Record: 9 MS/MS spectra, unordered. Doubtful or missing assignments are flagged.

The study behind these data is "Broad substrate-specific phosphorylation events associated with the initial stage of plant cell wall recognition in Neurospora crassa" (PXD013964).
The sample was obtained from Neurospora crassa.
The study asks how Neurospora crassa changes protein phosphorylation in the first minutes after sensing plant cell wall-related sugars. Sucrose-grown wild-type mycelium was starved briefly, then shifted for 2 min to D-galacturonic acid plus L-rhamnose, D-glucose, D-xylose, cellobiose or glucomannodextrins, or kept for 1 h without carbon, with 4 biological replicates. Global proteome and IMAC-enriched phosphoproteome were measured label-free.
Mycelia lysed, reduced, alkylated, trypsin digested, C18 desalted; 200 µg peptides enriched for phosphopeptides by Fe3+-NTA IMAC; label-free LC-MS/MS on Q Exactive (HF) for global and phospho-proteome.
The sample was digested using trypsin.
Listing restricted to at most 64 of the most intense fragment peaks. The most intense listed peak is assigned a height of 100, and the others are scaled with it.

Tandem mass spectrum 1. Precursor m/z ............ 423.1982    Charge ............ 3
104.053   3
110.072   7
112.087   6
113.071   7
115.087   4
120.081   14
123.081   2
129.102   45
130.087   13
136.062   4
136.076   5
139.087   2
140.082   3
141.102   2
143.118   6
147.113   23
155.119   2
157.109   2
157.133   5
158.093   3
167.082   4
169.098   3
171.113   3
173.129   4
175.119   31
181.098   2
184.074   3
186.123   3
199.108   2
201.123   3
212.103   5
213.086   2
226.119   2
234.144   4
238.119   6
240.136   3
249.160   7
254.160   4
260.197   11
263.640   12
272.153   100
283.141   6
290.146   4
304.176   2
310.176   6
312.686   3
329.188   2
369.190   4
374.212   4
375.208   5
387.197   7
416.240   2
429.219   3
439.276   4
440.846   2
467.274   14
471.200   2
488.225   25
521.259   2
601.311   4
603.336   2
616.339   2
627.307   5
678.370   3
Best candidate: KGS(+79.97)IGSDPRDR, probability 85% / KGSIGS(+79.97)DPRDR, probability 15%
These differ only in where the modification sits.
Formula: C47H83N18O21P | Share of listed intensity explained: 37% | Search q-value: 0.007 | Order not shown by the fragments: K1-G2, S3-D7, P8-R9
Assignments under the best match:
112.087 R-NH3 immonium
157.109 y1-H2O
158.093 y1-NH3
169.098 b2-NH3
175.119 y1
186.123 b2
263.640 y4-NH3++
272.153 y4++
290.146 y2
369.190 internal DPR
429.219 y3-NH3
521.259 y10-H3PO4++
627.307 b7-H3PO4

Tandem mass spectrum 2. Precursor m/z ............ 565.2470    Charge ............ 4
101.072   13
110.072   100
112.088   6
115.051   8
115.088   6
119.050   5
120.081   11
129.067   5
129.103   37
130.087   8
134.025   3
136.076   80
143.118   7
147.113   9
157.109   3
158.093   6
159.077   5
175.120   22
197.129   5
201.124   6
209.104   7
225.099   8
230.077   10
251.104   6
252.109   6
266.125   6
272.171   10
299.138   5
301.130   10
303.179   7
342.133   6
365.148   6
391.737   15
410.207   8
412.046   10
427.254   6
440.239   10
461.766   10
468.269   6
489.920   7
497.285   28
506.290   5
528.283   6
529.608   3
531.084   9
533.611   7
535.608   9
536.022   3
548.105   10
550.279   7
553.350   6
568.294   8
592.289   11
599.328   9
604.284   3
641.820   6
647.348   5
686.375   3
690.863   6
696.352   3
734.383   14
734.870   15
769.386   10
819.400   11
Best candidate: GGDYYHSSYHAS(+79.97)APSLGRPR, probability 90%
Formula: C95H137N30O33P | Share of listed intensity explained: 54% | Order not shown by the fragments: Y4-Y9, H10-S12, P14-R18
Assignments:
110.072 H immonium
112.088 R-NH3 immonium
115.051 b2
136.076 Y immonium
157.109 y1-H2O
158.093 y1-NH3
175.120 y1
201.124 internal SL
209.104 internal HA
225.099 internal HS
230.077 b3
251.104 internal SY
272.171 y2
301.130 internal YH
391.737 y7++
410.207 y11+++
427.254 y8++
461.766 y9-H3PO4++
468.269 y4-NH3
497.285 y10-H3PO4++
647.348 y12-H3PO4++
690.863 y13-H3PO4++
734.383 y14-H3PO4++

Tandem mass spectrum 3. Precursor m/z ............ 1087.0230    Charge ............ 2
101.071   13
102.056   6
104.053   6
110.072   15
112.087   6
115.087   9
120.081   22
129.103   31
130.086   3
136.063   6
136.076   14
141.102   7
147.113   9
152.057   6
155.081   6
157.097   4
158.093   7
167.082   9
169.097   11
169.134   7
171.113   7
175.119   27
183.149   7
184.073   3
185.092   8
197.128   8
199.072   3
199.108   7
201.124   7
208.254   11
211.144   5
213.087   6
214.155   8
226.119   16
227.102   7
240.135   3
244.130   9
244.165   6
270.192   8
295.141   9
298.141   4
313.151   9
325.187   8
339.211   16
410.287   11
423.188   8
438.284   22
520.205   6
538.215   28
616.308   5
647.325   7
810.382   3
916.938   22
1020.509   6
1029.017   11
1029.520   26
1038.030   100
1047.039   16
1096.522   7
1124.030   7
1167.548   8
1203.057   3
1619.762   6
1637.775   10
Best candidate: RLS(+79.97)VPSGGNPFQSPHGSNVR, probability 45% / RLSVPSGGNPFQS(+79.97)PHGSNVR, probability 10%
These differ only in where the modification sits.
Assignments under the best match:
101.071 Q immonium
110.072 H immonium
112.087 R-NH3 immonium
120.081 F immonium
158.093 y1-NH3
175.119 y1
270.192 b2
295.141 internal QSP-H2O
313.151 internal QSP
339.211 b3-H3PO4
438.284 b4-H3PO4
810.382 y16-H2O++
1038.030 precursor-H3PO4++
1619.762 y16-H2O
1637.775 y16

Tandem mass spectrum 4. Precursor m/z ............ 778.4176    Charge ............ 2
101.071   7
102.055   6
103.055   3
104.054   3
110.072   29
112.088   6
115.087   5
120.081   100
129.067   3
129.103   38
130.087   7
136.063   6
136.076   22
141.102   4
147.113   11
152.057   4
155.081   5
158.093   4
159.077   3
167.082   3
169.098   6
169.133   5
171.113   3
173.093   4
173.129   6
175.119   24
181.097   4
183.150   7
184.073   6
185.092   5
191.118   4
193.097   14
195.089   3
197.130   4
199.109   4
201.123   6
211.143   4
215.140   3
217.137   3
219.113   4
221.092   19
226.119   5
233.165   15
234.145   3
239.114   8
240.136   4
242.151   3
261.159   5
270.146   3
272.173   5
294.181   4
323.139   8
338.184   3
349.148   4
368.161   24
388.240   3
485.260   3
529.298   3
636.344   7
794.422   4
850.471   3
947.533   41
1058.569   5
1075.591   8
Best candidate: GYFIQPTIFTNVR, probability 99%
Formula: C74H110N18O19 | Share of listed intensity explained: 58% | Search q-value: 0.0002 | Order not shown by the fragments: G1-Y2, T7-I8, F9-V12
Assignments:
101.071 Q immonium
112.088 R-NH3 immonium
120.081 F immonium
136.076 Y immonium
158.093 y1-NH3
171.113 internal PT-CO
175.119 y1
181.097 internal PT-H2O
193.097 a2
197.130 internal TI-H2O
199.109 internal PT
215.140 internal TI
221.092 b2
226.119 internal QP
233.165 internal FI-CO
242.151 internal IQ
261.159 internal FI
368.161 b3
529.298 y9-H2O++
636.344 y5
850.471 y7
947.533 y8
1058.569 y9-NH3
1075.591 y9

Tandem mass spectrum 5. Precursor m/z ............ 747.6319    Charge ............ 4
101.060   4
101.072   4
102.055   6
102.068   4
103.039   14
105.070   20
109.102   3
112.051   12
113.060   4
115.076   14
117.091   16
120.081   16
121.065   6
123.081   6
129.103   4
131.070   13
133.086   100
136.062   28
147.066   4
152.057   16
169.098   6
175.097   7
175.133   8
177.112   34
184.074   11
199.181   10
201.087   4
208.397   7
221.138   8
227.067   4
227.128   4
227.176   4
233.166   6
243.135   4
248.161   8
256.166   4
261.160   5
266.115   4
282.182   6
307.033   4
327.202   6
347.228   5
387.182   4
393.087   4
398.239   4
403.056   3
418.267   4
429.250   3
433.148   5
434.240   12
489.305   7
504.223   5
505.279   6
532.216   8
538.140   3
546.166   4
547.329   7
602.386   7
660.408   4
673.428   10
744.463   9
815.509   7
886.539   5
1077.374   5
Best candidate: LIPS(+79.97)PAVAEDDDPALFLEQAAAALAAVTK, probability 90%
Formula: C131H212N31O46P | Share of listed intensity explained: 18% | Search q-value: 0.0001 | Order not shown by the fragments: P3-Q19, T28-K29
Assignments:
101.072 Q immonium
102.055 E immonium
120.081 F immonium
129.103 y1-H2O
199.181 a2
227.176 b2
248.161 y2
347.228 y3
418.267 y4
489.305 y5
602.386 y6
660.408 b7-H3PO4
673.428 y7
744.463 y8
886.539 y10

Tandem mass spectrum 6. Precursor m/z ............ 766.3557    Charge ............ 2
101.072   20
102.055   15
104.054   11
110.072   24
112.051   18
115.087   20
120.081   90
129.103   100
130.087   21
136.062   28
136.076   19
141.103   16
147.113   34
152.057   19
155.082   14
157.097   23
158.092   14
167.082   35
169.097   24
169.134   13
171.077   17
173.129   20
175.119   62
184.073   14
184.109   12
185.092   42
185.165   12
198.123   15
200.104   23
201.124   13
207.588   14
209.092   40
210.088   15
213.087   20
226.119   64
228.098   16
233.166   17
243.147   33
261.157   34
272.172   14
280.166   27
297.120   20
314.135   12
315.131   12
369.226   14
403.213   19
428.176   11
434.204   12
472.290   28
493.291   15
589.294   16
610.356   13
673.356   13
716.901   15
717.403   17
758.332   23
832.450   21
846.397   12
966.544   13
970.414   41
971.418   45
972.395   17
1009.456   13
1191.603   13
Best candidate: NKS(+79.97)AEATATGFLNK, probability 30% / NKSAEAT(+79.97)ATGFLNK, probability 20% / NKSAEATAT(+79.97)GFLNK, probability 10%
These differ only in where the modification sits.
Assignments under the best match:
102.055 E immonium
120.081 F immonium
129.103 y1-H2O
130.087 y1-NH3
147.113 y1
226.119 b2-NH3
243.147 b2
261.157 y2
1191.603 y12-H3PO4

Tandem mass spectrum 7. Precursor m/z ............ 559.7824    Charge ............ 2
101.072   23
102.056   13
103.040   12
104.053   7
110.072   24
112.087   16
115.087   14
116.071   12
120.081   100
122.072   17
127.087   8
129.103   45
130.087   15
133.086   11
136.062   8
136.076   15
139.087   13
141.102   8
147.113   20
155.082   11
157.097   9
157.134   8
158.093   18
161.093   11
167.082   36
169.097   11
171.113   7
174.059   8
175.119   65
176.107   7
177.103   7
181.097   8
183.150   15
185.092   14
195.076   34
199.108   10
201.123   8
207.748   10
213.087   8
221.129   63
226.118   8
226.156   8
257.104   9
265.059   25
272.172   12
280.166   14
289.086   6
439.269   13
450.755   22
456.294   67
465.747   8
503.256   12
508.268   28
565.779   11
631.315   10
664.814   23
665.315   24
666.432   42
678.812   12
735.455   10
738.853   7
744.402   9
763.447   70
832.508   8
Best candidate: TSPS(+79.97)PIPALR, probability 90% / TS(+79.97)PSPIPALR, probability 10%
These differ only in where the modification sits.
Formula: C46H80N13O17P | Share of listed intensity explained: 21% | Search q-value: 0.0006 | Order not shown by the fragments: T1-S2, P3-S4, P5-I6, P7-L9
Assignments under the best match:
112.087 R-NH3 immonium
158.093 y1-NH3
161.093 a2
175.119 y1
439.269 y4-NH3
456.294 y4
465.747 y8++
666.432 y6
735.455 y7-H3PO4
832.508 y8-H3PO4

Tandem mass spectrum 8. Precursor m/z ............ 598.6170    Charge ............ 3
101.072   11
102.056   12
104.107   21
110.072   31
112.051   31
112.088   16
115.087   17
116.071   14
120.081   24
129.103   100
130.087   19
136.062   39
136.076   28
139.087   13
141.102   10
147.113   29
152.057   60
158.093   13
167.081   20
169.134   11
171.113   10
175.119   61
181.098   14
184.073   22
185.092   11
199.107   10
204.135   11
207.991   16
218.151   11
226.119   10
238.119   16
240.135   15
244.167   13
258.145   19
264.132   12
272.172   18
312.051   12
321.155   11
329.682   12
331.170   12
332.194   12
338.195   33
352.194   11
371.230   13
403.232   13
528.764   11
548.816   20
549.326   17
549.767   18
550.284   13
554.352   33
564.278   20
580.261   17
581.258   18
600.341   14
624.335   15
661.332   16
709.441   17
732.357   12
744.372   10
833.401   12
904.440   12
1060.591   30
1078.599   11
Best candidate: KELPSS(+79.97)PAATDDVANAK, probability 70% / KELPS(+79.97)SPAATDDVANAK, probability 25%
These differ only in where the modification sits.
Assignments under the best match:
102.056 E immonium
129.103 y1-H2O
130.087 y1-NH3
147.113 y1
218.151 y2
240.135 b2-H2O
258.145 b2
332.194 y3
371.230 b3
403.232 y4
580.261 b11-H2O++
624.335 b6-H3PO4
732.357 y7
833.401 y8
904.440 y9

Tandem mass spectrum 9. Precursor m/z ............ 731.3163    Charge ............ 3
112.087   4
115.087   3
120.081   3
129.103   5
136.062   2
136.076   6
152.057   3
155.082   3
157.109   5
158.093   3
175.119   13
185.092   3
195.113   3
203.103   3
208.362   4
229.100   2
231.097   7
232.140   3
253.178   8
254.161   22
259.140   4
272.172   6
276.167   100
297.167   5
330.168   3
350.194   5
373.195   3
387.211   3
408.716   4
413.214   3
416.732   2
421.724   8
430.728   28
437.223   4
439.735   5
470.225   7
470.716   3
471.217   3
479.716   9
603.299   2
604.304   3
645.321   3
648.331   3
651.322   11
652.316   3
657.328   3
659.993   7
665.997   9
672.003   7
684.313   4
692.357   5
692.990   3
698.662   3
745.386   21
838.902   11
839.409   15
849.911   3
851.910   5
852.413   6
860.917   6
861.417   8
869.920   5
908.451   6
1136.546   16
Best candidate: RPNS(+79.97)RPTS(+79.97)PMYPGSLDTR, probability 90%
Formula: C85H140N28O34P2S | Share of listed intensity explained: 51% | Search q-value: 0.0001 | Order not shown by the fragments: R1-P2, N3-S8, P9-M10, G13-D16
Assignments:
112.087 R-NH3 immonium
136.076 Y immonium
155.082 internal PG
157.109 y1-H2O
158.093 y1-NH3
175.119 y1
229.100 internal PM
254.161 b2
259.140 y2-NH3
276.167 y2
297.167 b5-H3PO4++
330.168 internal LDT
350.194 b3-H2O
373.195 y7++
437.223 b4-H3PO4
470.225 internal PGSLD
479.716 b8-H3PO4++
648.331 y6
698.662 precursor-H3PO4+++
745.386 y7
908.451 y8
1136.546 y10